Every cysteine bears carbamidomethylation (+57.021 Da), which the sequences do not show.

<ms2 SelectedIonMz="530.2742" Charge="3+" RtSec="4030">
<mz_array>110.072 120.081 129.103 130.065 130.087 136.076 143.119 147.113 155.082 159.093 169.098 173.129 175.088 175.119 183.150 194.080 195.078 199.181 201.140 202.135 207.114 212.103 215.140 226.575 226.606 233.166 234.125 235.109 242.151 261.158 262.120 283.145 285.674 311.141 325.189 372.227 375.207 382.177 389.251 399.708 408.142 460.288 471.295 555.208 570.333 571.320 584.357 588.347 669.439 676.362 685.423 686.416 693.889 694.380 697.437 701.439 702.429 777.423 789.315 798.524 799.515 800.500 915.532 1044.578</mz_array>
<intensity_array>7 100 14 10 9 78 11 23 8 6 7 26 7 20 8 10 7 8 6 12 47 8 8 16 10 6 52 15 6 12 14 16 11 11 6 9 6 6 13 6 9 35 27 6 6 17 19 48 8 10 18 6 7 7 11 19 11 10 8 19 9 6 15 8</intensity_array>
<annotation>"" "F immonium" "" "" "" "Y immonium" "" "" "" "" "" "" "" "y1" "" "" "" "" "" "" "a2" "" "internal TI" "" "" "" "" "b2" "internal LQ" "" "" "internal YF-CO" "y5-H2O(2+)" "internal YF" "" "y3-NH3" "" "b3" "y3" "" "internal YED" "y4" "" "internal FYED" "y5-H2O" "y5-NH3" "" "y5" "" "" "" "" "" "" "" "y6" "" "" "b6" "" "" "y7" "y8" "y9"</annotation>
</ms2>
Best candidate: AYFYEDVLQATIR
Match probability: 0.99
Modifications: none | Chemical formula: C74H109N17O22 | Calculated monoisotopic mass: 1587.7933 Da | Precursor error: +4.7 ppm | Bond coverage: 10 of 12 | Neutral mass: 1587.801 Da | Order taken from the database: A1-Y2, T11-I12

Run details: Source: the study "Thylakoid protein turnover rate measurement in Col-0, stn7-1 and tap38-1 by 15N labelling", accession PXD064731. Sample organism: Arabidopsis thaliana. Sample details: strain: Col-0; genotype: wild type; treatment: 15N metabolic labelling. The proteins were cleaved with trypsin. Acquisition details: instrument Orbitrap Exploris 240, fragmentation HCD.